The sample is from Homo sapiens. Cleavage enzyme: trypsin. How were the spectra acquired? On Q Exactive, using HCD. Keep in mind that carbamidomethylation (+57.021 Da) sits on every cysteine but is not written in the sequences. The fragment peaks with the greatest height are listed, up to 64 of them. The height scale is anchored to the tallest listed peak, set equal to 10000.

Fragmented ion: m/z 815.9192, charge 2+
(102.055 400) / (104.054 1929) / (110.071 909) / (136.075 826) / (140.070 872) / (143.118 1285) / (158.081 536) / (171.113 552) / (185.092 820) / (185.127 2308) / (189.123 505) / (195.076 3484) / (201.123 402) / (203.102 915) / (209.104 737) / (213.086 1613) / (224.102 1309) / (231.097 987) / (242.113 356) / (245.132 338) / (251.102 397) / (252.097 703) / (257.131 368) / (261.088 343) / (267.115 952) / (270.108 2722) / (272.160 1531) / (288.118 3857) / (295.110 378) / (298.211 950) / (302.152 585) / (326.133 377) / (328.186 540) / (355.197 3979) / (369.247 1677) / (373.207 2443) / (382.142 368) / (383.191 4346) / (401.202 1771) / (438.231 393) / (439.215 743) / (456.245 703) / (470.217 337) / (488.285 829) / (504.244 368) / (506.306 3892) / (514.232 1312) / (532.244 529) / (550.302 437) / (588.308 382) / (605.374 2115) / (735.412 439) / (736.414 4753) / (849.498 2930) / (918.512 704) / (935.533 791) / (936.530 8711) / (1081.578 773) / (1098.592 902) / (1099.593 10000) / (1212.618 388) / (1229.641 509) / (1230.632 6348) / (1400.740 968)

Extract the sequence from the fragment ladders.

The neutral mass is 1629.824 Da for the 2+ precursor at m/z 815.9192.

y ions: C-terminus first, starting mass water plus a proton (19.018):
y1 185.127: +166.109 = R(+10.01)
y2 298.211: +113.084 = L/I
y3 369.247: +71.036 = A
y4 506.306: +137.059 = H
y5 605.374: +99.068 = V
y6 736.414: +131.040 = M
y7 849.498: +113.084 = L/I
y8 936.530: +87.032 = S
y9 1099.593: +163.063 = Y
y10 1230.632: +131.039 = M
y12 1400.740: +170.108 = perhaps A + V, or G + L/I (order unknown)
Mass difference, last y ion to MH+: 230.09 = perhaps E + T, or M + V (order unknown)

Reading from the N-terminal end, the b series starts at a proton (1.007):
b2 231.097: +230.090 = perhaps E + T, or M + V (order unknown)
b3 288.118: +57.021 = G
b4 401.202: +113.084 = L/I
b5 532.244: +131.042 = M

Together the steps give (230.090 Da)GLMYSLMVHALR[Label:13C(6)15N(4)], with each open stretch written as its mass. Read L as L or I.

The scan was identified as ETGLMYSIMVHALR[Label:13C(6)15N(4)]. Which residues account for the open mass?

230.090 = ET (calculated 230.090)
The peptide's calculated mass is 1629.825 Da.

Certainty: 99%
Marked peaks: 102.055 [a(1)], 104.054 [M immonium], 110.071 [H immonium], 136.075 [Y immonium], 143.118 [int GL-CO], 171.113 [int GL], 185.127 [y(1)], 201.123 [int SI], 203.102 [a(2)], 209.104 [int HA], 213.086 [b(2)-H2O], 231.097 [b(2)], 245.132 [int LM], 251.102 [int YS], 267.115 [int MY-CO], 270.108 [b(3)-H2O], 272.160 [int TGL], 288.118 [b(3)], 295.110 [int MY], 298.211 [y(2)], 302.152 [int GLM], 369.247 [y(3)], 373.207 [a(4)], 382.142 [int MYS], 383.191 [b(4)-H2O], 401.202 [b(4)], 504.244 [a(5)], 506.306 [y(4)], 514.232 [b(5)-H2O], 532.244 [b(5)], 550.302 [y(9)++], 605.374 [y(5)], 736.414 [y(6)], 849.498 [y(7)], 918.512 [y(8)-H2O], 936.530 [y(8)], 1081.578 [y(9)-H2O], 1099.593 [y(9)], 1212.618 [y(10)-H2O], 1230.632 [y(10)], 1400.740 [y(12)]